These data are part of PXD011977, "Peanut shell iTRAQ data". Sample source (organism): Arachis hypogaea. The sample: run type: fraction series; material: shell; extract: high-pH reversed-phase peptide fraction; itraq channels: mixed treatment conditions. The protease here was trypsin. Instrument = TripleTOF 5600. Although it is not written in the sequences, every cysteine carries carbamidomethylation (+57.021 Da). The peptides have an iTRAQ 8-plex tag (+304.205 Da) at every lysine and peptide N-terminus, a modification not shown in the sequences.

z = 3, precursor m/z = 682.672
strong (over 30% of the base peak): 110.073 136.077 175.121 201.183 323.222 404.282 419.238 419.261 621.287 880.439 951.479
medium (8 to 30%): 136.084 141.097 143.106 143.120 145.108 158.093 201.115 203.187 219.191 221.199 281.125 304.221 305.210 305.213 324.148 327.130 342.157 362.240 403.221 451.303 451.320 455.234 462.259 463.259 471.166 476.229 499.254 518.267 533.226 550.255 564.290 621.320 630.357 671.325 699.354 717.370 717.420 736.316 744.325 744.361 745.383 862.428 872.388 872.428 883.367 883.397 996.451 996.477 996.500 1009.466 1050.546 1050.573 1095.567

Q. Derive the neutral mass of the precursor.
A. Applying (m/z − 1.00728) × 3 yields 2044.994 Da.

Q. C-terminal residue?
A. R, arginine.

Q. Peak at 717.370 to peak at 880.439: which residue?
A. Gap 163.069: tyrosine (Y), residue mass 163.063.

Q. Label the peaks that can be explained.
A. 419.26 is b1; 136.08 is Imm-Y; 621.29 is y7; 951.48 is b7; 175.12 is y1; 880.44 is b6; 305.21 is whole tag; 883.40 is y9; 862.43 is b6-H2O; 1050.55 is b8; 736.32 is y8; 717.37 is b5; 550.26 is y6; 158.09 is y1-NH3; 630.36 is b4; 996.48 is y10; 533.23 is y6-NH3

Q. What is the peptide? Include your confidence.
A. NPGGSYAVIFDAGSSGSR, 99%